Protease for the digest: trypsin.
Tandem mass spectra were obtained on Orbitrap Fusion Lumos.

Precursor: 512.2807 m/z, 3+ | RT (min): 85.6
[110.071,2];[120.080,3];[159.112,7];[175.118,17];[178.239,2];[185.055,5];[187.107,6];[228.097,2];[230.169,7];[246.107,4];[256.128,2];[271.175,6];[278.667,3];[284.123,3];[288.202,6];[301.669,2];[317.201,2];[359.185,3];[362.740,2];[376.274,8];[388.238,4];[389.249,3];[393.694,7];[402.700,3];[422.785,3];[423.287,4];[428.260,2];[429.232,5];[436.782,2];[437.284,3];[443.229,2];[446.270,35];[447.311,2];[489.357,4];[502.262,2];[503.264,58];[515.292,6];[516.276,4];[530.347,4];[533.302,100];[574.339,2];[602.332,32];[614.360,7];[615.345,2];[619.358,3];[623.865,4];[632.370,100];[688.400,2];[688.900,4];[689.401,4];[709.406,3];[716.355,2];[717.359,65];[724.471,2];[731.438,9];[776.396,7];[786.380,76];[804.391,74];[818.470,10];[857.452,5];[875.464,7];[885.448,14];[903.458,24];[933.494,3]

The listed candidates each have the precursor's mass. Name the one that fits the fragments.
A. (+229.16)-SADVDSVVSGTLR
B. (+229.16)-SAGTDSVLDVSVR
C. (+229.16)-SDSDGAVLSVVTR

Which one? A, (+229.16)-SADVDSVVSGTLR. A count of matched b and y ions gives 16 for A, 4 for B and 2 for C.

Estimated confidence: 99%
Peaks accounted for: 175.118 (y1); 288.202 (y2); 389.249 (y3); 446.270 (y4); 533.302 (y5); 632.370 (y6); 731.438 (y7); 818.470 (y8); 933.494 (y9); 317.201 (b1); 388.238 (b2); 503.264 (b3); 602.332 (b4); 717.359 (b5); 804.391 (b6); 903.458 (b7); 271.175 (y2-NH3); 428.260 (y4-H2O); 515.292 (y5-H2O); 516.276 (y5-NH3); 614.360 (y6-H2O); 615.345 (y6-NH3); 786.380 (b6-H2O); 885.448 (b7-H2O); 574.339 (a4); 776.396 (a6); 875.464 (a7); 159.112 (int. SV-CO); 187.107 (int. SV); 228.097 (int. SGT-H2O); 246.107 (int. SGT); 230.169 (cleaved tag)